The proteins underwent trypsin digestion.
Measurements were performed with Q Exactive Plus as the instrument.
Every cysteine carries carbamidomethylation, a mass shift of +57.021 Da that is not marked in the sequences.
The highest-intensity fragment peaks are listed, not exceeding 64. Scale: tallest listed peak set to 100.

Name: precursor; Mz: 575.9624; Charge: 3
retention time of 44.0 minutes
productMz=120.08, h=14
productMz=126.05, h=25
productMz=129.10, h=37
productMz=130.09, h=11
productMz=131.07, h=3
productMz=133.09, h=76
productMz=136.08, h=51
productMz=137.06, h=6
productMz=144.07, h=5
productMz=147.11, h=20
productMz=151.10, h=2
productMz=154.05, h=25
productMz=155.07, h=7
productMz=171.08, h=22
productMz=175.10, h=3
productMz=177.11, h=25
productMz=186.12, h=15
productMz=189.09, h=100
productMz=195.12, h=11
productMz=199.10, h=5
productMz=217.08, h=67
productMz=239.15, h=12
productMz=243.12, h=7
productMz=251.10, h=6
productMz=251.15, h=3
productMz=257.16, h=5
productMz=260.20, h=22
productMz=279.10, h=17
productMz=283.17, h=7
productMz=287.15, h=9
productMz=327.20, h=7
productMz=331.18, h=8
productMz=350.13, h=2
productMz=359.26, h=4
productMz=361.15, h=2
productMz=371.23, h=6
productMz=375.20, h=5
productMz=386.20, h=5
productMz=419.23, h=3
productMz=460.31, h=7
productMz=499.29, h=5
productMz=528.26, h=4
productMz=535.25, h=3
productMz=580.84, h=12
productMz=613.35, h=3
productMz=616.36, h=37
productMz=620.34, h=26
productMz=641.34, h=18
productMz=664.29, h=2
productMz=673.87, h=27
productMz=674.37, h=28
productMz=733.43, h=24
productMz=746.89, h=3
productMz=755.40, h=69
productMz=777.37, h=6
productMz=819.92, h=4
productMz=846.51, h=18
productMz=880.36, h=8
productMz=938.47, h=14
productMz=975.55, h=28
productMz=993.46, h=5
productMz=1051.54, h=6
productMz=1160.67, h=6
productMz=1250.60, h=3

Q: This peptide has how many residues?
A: A total of 15 residues.

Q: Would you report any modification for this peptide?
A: None.

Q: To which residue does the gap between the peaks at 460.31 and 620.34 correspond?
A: Gap of 160.03 observed, consistent with residue mass 160.03 for cysteine (C) with carbamidomethylation.

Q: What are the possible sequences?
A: SEYDAGKELLCTVLK, high

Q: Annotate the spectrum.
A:
a2: 189.09
y13++: 755.40
b2: 217.08
imm(Y): 136.08
y1-H2O: 129.10
y11++: 616.36
y8: 975.55
y12++ M+1: 674.37
y12++: 673.87
y5: 620.34
y6: 733.43
y2: 260.20
y1: 147.11
y7: 846.51
internal-YD: 279.10
internal-GK: 186.12
y10++: 580.84
y1-NH3: 130.09
b8: 880.36
y4: 460.31
internal-KEL: 371.23
y10: 1160.67
internal-YD-CO: 251.10
internal-AGKE: 386.20
b9: 993.46
internal-AGK: 257.16
y3: 359.26
y14++: 819.92
y13-NH3++: 746.89
internal-YDA: 350.13
internal-CTV: 361.15

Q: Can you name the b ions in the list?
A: b2, b8 and b9.